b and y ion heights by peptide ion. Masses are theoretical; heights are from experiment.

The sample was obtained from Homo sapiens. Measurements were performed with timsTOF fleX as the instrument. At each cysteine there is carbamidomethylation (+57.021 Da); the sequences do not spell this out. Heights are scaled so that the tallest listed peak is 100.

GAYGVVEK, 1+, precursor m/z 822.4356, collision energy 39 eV
349.151 92 b4
375.224 84 y3
448.219 100 b5
531.314 97 y5
676.330 83 b7
694.377 67 y6

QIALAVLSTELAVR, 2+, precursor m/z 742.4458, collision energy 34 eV
242.150 76 b2
313.187 86 b3
426.271 39 b4
458.309 50 y4
497.308 98 b5
587.351 34 y5
596.377 79 b6
688.399 41 y6
709.461 75 b7
775.431 59 y7
796.493 41 b8
888.515 84 y8
987.583 68 y9
1026.583 66 b10
1058.620 100 y10
1171.704 73 y11
1242.742 56 y12
1309.773 15 b13

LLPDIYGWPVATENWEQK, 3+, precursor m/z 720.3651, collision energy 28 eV
227.175 87 b2
417.193 65 y6^2
601.296 84 y10^2
694.336 76 y11^2
704.336 51 y5
772.424 100 b7
804.378 40 y13^2
833.379 66 y6
934.427 44 y7
958.503 44 b8
966.960 94 y16^2
1005.464 48 y8
1023.502 12 y17^2
1055.556 20 b9
1104.532 44 y9
1154.625 51 b10
1201.585 46 y10
1444.686 10 y12

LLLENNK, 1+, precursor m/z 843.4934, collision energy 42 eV
340.259 50 b3
504.241 100 y4
583.345 28 b5
617.325 45 y5
697.388 25 b6
730.409 47 y6

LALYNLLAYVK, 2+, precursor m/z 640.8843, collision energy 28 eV
298.213 66 b3
480.282 100 y4
575.319 80 b5
593.366 35 y5
688.403 83 b6
706.450 45 y6
801.487 21 b7
820.493 44 y7
872.524 39 b8
983.556 47 y8
1096.640 63 y9
1134.656 47 b10
1167.677 17 y10

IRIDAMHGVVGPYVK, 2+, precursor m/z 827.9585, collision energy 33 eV
506.297 72 y4
563.319 89 y5
569.341 100 b5
662.387 68 y6
818.477 70 y8
837.440 44 b7
1157.614 61 y11